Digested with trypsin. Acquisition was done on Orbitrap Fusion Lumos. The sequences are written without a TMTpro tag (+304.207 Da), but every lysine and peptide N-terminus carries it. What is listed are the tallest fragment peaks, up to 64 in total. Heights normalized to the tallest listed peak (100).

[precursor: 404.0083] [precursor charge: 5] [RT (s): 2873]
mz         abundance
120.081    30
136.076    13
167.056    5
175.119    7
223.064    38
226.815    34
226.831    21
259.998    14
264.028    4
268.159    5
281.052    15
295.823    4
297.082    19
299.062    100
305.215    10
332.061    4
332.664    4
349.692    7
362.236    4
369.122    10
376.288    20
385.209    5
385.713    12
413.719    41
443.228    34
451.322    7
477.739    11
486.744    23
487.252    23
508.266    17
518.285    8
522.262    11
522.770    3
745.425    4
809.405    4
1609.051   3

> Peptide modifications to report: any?
No, none to report.

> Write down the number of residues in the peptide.
The peptide is 15 residues long.

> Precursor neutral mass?
Mass (neutral) 2015.005 Da, computed as (m/z − 1.00728) × 5.

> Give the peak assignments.
413.719 is y7(2+) | 443.228 is b5(2+) | 120.081 is F immonium | 486.744 is b6(2+) | 487.252 is y8(2+) | 136.076 is Y immonium | 385.713 is b4(2+) | 477.739 is b6-H2O(2+) | 522.262 is b7(2+) | 305.215 is tag ion | 518.285 is y4-NH3 | 175.119 is y1 | 349.692 is y5(2+) | 268.159 is y4(2+) | 385.209 is y6(2+) | 295.823 is b5(3+) | 809.405 is y7-NH3 | 522.770 is y9(2+)

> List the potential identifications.
RHGDDSAFGAYFGRR
Match probability: 0.99

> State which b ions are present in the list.
b4, b5, b6 and b7.